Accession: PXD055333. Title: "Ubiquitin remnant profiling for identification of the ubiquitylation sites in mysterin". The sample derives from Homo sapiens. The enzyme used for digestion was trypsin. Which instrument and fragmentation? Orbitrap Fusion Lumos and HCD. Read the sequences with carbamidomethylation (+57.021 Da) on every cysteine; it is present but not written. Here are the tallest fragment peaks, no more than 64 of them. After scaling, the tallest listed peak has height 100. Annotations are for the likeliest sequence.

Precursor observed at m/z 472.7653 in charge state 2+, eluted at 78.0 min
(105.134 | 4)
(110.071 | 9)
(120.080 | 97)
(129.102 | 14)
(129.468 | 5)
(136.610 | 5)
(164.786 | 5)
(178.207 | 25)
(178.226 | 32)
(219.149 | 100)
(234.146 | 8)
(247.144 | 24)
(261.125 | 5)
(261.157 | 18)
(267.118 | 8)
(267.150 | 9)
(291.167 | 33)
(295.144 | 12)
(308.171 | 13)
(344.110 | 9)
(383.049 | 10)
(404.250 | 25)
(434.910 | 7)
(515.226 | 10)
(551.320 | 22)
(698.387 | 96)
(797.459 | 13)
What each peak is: y2 +SK = 234.146, y3 +G = 291.167, y4 +I = 404.250, y5 +F = 551.320, y6 +F = 698.387, y7 +V = 797.459, b2 +FV = 247.144, y1-H2O = 129.102, a2 = 219.149, int(FF-CO) = 267.150, int(FF) = 295.144, imm. F = 120.080
Likeliest peptide: FVFFIGSK
Posterior probability: 0.99
Modifications: none | Calculated mass: 943.5167 Da | Species: Homo sapiens | Measured neutral mass: 943.516 Da | Residues the ladder does not order: S7-K8